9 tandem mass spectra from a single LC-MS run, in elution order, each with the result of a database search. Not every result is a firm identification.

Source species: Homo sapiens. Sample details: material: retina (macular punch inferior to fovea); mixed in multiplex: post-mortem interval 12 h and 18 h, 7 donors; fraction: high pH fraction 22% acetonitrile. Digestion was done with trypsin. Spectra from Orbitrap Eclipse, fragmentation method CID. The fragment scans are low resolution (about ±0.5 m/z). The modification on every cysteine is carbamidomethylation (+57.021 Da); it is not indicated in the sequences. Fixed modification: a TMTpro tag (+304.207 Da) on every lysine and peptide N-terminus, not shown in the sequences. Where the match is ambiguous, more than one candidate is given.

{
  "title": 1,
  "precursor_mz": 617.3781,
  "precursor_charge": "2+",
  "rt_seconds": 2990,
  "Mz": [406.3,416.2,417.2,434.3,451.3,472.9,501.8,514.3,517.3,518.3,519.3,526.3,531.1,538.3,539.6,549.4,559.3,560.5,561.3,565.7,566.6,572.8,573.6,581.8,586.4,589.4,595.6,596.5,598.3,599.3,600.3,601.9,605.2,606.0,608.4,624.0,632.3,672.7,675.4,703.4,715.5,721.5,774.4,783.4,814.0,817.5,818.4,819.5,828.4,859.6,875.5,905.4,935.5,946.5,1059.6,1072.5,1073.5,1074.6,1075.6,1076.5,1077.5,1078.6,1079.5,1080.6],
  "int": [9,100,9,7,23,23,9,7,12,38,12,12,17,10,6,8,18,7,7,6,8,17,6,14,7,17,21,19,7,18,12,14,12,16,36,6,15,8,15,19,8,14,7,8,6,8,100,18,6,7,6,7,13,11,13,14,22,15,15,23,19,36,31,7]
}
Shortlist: {"TILAN(+0.98)GALR": "firm, 98%"}
Modified residues: deamidation on N5 | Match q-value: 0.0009 | Neutral mass: 1232.742 Da
Peaks accounted for:
- b1, 406.3
- y4, 416.2
- y4 isotope, 417.2
- y5-NH3, 514.3
- b2, 519.3
- y5, 531.1
- precursor-H2O++, 608.4
- b3, 632.3
- b4, 703.4
- y7, 715.5
- b5, 818.4
- b5 isotope, 819.5
- y8, 828.4
- b6, 875.5
- b7, 946.5
- b8, 1059.6

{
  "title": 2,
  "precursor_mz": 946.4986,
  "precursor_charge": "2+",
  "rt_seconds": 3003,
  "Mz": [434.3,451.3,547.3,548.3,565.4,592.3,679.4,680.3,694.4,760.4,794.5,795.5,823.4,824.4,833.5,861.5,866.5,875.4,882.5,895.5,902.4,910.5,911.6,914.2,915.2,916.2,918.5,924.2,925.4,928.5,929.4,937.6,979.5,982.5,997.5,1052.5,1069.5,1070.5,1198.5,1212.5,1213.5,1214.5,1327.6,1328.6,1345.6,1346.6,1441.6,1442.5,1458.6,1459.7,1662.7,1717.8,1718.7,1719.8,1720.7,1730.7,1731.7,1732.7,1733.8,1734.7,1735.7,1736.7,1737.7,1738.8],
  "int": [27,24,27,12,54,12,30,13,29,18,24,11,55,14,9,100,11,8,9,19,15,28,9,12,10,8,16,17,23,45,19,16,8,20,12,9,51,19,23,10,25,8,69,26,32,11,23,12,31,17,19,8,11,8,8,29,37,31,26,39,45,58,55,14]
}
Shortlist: {"ELFESSTNN(+0.98)NK": "good, 90%", "ELFESSTN(+0.98)NNK": "speculative, 10%"}
Modified residues: deamidation on N9 | Neutral mass: 1890.983 Da
Peaks accounted for (top candidate):
- b1, 434.3
- y1, 451.3
- b2, 547.3
- y2, 565.4
- y3, 680.3
- b3, 694.4
- y4, 794.5
- b4, 823.4
- b4 isotope, 824.4
- a5, 882.5
- y5, 895.5
- b5, 910.5
- b5 isotope, 911.6
- precursor-H2O++, 937.6
- b6-H2O, 979.5
- y6, 982.5
- b6, 997.5
- y7-NH3, 1052.5
- y7, 1069.5
- y7 isotope, 1070.5
- y8, 1198.5
- b8, 1212.5
- b9, 1327.6
- y9, 1345.6
- y9 isotope, 1346.6
- b10, 1441.6
- b10 isotope, 1442.5
- y10, 1458.6
- y10 isotope, 1459.7

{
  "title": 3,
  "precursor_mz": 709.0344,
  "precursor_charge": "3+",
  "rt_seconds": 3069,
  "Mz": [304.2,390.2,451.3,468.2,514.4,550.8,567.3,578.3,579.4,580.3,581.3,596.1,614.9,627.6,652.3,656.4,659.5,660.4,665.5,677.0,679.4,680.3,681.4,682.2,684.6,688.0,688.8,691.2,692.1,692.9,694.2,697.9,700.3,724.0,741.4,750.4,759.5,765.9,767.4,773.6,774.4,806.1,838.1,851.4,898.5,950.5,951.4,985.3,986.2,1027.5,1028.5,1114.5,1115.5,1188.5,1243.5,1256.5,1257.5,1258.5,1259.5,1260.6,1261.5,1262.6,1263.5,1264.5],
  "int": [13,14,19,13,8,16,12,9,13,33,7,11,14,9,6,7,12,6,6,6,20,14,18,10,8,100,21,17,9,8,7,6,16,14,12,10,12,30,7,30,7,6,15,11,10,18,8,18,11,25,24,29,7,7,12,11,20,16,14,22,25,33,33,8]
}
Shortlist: {"WLHN(+0.98)EDQM(+15.99)AVEK": "good, 90%"}
Modified residues: deamidation on N4 and oxidation on M8 | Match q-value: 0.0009 | Neutral mass: 2124.081 Da
Peaks accounted for:
- y1, 451.3
- b6++, 550.8
- y2, 580.3
- y2 isotope, 581.3
- b7++, 614.9
- y3, 679.4
- b8++, 688.0
- b9++, 724.0
- b3, 741.4
- y4, 750.4
- b10++, 773.6
- b11++, 838.1
- b5, 985.3
- b5 isotope, 986.2

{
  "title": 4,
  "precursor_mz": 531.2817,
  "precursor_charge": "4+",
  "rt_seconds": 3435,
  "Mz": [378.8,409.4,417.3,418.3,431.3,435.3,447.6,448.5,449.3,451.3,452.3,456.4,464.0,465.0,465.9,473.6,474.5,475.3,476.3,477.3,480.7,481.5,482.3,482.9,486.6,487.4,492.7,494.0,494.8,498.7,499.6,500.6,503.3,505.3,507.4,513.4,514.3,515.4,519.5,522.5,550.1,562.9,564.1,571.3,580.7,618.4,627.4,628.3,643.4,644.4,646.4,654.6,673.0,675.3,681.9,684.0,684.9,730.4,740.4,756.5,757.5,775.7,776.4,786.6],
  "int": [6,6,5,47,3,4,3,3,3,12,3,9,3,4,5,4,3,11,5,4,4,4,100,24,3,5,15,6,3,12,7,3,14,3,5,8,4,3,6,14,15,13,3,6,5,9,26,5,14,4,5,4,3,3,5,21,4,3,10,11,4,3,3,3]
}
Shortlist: {"GIPALIEN(+0.98)DHHMNSIR": "good, 85%", "GIPALIENDHHMN(+0.98)SIR": "speculative, 10%"}
Modified residues: deamidation on N8 | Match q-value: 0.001 | Neutral mass: 2121.098 Da
Peaks accounted for (top candidate):
- y11+++, 456.4
- b2, 475.3
- y14+++, 550.1
- y9++, 562.9
- y10-H2O++, 618.4
- y10++, 627.4
- b4, 643.4
- b4 isotope, 644.4
- y12++, 740.4
- b5, 756.5

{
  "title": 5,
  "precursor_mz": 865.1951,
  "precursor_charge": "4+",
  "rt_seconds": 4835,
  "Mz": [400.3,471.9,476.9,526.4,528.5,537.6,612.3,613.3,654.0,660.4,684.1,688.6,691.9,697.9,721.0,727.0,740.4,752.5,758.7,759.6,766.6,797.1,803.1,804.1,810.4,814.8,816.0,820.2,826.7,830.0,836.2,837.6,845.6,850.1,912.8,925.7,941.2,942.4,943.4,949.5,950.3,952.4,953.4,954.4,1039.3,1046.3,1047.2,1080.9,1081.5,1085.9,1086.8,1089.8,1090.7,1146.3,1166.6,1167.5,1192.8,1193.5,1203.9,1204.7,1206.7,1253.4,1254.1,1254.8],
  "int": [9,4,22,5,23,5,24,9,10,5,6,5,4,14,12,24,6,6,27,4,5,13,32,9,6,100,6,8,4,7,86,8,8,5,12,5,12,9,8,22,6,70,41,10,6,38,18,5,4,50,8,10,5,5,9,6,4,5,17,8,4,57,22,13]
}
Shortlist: {"GDLVALSLPAGHGDTDGPISLDVPDGAPDPQR with an M+1 precursor": "good, 90%"}
Modified residues: only the fixed ones | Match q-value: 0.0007 | Neutral mass: 3456.751 Da (M+1 peak)
Peaks accounted for:
- y3, 400.3
- y9++, 476.9
- y10++, 526.4
- y5, 612.3
- y5 isotope, 613.3
- b16++, 912.8
- y18++, 925.7
- b17++, 941.2
- y9, 952.4
- y9 isotope, 953.4
- b19++, 1046.3
- b20++, 1089.8
- b21++, 1146.3
- y11, 1166.6
- y11 isotope, 1167.5
- y24++, 1192.8
- b22++, 1203.9
- b23++, 1253.4

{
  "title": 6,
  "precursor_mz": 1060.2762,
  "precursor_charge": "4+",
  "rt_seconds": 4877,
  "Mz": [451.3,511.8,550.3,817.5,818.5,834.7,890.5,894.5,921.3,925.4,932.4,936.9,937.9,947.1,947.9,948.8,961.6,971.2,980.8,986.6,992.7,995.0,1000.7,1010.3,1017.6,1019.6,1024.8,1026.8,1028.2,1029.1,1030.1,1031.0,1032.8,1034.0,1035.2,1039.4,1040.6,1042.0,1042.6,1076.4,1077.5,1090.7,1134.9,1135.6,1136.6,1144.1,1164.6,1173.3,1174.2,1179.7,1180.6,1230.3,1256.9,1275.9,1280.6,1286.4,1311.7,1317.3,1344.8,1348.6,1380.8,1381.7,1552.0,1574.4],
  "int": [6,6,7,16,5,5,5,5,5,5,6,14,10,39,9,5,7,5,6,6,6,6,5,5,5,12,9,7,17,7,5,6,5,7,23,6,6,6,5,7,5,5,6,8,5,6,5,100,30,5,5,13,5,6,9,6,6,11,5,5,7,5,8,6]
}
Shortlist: {"AGEMTEVLPN(+0.98)QRYNSHLVPEDGTLTCSDPGIYVLR with an M+1 precursor": "tentative, 45%", "AGEMTEVLPNQRYN(+0.98)SHLVPEDGTLTCSDPGIYVLR with an M+1 precursor": "tentative, 40%"}
Neutral mass: 4237.076 Da (M+1 peak)
Peaks accounted for (top candidate):
- y4, 550.3
- y7, 817.5
- y7 isotope, 818.5
- y17++, 947.1
- y9, 1019.6
- y27+++, 1035.2
- b8, 1135.6
- b8 isotope, 1136.6
- b18++, 1173.3
- y10, 1179.7
- b31+++, 1230.3
- y11, 1280.6
- b20++, 1286.4
- b33+++, 1317.3
- y27++, 1552.0

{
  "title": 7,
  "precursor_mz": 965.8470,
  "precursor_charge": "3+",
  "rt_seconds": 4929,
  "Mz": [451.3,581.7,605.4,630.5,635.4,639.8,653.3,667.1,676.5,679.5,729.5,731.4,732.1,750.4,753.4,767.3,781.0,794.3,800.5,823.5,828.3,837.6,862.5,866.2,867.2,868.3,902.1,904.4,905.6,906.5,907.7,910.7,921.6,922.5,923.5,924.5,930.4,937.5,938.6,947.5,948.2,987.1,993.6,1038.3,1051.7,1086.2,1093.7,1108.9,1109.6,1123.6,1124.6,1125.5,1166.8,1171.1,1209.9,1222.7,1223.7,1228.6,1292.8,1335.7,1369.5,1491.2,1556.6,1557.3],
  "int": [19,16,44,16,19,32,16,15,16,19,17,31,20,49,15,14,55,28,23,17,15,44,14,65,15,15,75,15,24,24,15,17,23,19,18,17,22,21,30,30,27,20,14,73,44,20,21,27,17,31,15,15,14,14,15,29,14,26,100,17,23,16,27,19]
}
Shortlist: {"ELYLSHN(+0.98)GIEVIEGLEN(+0.98)NNK": "fair, 75%", "ELYLSHN(+0.98)GIEVIEGLENNN(+0.98)K": "speculative, 10%", "ELYLSHN(+0.98)GIEVIEGLENN(+0.98)NK": "speculative, 10%"}
Neutral mass: 2894.519 Da
Peaks accounted for (top candidate):
- y1, 451.3
- b7++, 581.7
- b9++, 667.1
- y3, 679.5
- y17+++, 729.5
- b10++, 731.4
- b11++, 781.0
- y4, 794.3
- b4, 823.5
- b12++, 837.6
- b13++, 902.1
- b14-H2O++, 921.6
- b14++, 930.4
- b15++, 987.1
- y15++, 993.6
- b16++, 1051.7
- y7 or y17++, 1093.7
- y8, 1222.7
- y8 isotope, 1223.7
- y9, 1335.7

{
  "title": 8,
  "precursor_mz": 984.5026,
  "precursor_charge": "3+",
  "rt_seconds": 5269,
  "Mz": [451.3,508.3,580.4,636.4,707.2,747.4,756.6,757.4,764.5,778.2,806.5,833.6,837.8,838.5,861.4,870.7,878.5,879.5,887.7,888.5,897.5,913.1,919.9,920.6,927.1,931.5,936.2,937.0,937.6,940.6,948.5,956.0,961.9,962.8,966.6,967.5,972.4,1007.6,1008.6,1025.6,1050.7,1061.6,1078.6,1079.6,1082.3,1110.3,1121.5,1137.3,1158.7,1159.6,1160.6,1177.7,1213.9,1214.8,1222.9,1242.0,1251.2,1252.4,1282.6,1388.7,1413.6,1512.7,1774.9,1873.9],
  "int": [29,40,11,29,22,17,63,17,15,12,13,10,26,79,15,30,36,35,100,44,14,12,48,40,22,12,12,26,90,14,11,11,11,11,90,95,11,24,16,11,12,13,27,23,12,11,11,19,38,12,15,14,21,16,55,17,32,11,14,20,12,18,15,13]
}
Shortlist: {"SLDWN(+0.98)AEYEVYVVAENQQGK": "fair, 80%"}
Neutral mass: 2950.486 Da
Peaks accounted for:
- y1, 451.3
- y2, 508.3
- y3, 636.4
- y4-NH3, 747.4
- b10++, 756.6
- y4, 764.5
- b4, 806.5
- b11++, 838.5
- y5, 878.5
- b12++, 887.7
- b13++, 937.6
- y6, 1007.6
- y6 isotope, 1008.6
- y7-NH3, 1061.6
- y7, 1078.6
- y7 isotope, 1079.6
- b7, 1121.5
- b17++, 1158.7
- y8-NH3, 1160.6
- y8, 1177.7
- b18++, 1222.9
- b19-H2O++, 1242.0
- b19++, 1251.2
- b9, 1413.6
- b10, 1512.7
- b12, 1774.9
- b13, 1873.9

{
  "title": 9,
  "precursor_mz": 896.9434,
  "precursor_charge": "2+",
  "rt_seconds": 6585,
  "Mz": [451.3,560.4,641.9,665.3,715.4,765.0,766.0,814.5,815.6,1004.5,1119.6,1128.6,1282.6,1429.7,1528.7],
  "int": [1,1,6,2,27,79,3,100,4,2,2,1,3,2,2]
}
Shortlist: {"EACPELDYFVVF": "good, 90%"}
Modified residues: only the fixed ones | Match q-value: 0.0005 | Neutral mass: 1791.872 Da
Peaks accounted for:
- b3, 665.3
- b9++, 715.4
- b6, 1004.5
- b7, 1119.6
- y9, 1128.6
- b8, 1282.6
- b9, 1429.7
- b10, 1528.7